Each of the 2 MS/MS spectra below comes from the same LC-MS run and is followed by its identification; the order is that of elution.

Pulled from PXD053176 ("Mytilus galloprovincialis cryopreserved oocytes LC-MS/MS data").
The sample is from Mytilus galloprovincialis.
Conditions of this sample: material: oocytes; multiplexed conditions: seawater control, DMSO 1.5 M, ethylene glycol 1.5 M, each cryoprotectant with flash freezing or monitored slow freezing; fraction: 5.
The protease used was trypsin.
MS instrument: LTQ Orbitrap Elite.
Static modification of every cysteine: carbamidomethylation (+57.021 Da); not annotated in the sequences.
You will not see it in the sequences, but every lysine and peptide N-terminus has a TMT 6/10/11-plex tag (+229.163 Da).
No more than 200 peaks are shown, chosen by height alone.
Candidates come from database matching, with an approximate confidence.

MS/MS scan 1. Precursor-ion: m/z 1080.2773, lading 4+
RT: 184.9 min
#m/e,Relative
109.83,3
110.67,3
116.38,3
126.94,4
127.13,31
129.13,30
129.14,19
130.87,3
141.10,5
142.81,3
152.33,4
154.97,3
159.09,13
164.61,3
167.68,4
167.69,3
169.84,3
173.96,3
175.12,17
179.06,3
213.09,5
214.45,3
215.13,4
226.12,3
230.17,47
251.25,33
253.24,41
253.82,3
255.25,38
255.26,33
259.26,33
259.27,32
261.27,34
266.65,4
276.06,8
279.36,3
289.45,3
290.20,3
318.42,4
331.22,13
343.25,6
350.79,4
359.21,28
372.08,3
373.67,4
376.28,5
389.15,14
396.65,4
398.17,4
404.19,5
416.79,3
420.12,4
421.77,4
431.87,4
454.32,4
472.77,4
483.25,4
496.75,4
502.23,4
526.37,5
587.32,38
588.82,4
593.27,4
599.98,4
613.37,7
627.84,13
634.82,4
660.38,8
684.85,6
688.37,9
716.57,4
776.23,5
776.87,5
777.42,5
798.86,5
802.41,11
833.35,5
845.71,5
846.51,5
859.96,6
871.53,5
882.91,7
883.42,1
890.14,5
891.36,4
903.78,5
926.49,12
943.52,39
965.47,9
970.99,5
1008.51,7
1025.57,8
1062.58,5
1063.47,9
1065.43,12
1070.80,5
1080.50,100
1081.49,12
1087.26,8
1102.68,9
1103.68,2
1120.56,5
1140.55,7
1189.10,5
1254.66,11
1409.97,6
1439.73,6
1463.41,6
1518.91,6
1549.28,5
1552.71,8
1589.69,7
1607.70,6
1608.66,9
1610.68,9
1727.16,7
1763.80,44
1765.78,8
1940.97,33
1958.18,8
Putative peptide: IMRPTDVPDQGLLCDLLWSDPDKETMGWGENDR
Probability correct: 0.90
Peak annotations:
230.17 → cleaved tag
1763.80 → y13
943.52 → b6
1940.97 → b15
127.13 → tag reporter
129.13 → tag reporter
129.14 → tag reporter
175.12 → y1
389.15 → LCD internal
159.09 → immonium W
627.84 → b9++
926.49 → b6-NH3
1065.43 → y9
1254.66 → b9
1025.57 → b7-NH3
613.37 → b3-NH3
1439.73 → b11
343.25 → b1
970.99 → b15++
833.35 → y7
404.19 → y3
502.23 → LLCD internal
398.17 → PDQG internal

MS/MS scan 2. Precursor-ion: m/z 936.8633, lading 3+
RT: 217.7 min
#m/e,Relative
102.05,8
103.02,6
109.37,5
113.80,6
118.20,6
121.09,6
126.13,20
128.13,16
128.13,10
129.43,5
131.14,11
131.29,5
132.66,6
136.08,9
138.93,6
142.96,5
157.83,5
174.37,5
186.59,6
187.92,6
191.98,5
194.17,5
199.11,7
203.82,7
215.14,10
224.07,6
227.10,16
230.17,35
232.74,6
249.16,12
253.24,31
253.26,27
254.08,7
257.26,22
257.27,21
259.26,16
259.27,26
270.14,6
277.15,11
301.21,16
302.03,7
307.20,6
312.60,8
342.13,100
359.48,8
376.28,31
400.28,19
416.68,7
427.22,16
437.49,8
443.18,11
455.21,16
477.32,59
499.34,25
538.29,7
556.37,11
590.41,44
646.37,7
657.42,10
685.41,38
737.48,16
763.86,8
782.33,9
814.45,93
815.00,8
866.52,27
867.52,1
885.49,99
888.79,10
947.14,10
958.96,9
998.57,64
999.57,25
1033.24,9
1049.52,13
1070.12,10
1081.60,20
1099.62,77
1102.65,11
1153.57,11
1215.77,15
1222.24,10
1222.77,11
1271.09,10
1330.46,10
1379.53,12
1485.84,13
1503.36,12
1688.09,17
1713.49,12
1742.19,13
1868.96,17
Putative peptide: AVVGEEALTPEDLLYLEFLTK
Probability correct: 0.99
Peak annotations:
342.13 → PED internal
885.49 → b7
814.45 → b6
1099.62 → b9
998.57 → b8
477.32 → y2
590.41 → y3
685.41 → b5
230.17 → cleaved tag
376.28 → y1
866.52 → y5
499.34 → b3
1081.60 → b9-H2O
126.13 → tag reporter
400.28 → b2
301.21 → b1
227.10 → PE internal
455.21 → PEDL internal
737.48 → y4
128.13 → tag reporter
249.16 → LY-CO internal
131.14 → tag reporter
556.37 → b4
443.18 → TPED internal
277.15 → LY internal
128.13 → tag reporter
657.42 → a5
215.14 → LT internal
136.08 → immonium Y
102.05 → immonium E
199.11 → TP internal
867.52 → y5 M+1